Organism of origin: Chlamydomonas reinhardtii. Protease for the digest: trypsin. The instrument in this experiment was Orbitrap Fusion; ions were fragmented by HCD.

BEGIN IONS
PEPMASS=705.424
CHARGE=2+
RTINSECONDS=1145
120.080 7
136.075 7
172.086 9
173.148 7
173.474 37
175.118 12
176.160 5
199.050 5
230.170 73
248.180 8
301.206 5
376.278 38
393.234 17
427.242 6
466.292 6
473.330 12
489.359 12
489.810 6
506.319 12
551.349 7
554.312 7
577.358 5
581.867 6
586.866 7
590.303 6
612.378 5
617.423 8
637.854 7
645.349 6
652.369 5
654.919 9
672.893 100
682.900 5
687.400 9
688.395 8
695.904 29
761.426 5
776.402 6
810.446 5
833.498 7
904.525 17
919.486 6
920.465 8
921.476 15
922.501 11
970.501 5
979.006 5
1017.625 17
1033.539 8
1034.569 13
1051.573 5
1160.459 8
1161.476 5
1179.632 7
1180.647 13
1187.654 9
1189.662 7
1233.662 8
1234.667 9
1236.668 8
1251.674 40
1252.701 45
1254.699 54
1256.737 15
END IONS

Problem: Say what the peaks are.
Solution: imm Y (136.075) | tag ion (230.170) | y1 (376.278) | b1 (393.234) | y2 (489.359) | b2 (506.319) | b3 (577.358) | y4 (617.423) | b4-H2O (688.395) | y6 (833.498) | y7 (904.525) | b7 (921.476) | y8 (1017.625) | b8 (1034.569)

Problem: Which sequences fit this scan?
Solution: {"[TMT6plex]-YIAESGAIK[TMT6plex]": "99%"}

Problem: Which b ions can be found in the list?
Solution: b1, b2, b3, b7 and b8.

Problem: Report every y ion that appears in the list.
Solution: y1, y2, y4, y6, y7 and y8.

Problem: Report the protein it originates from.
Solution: Peptidylglycine alpha-amidating monooxygenase (PAM, A0A0S2C767), residues 499 to 507.

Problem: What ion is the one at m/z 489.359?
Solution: The ion y2 gives the peak at m/z 489.359; it corresponds to the last 2 residues (IK), charge 1+.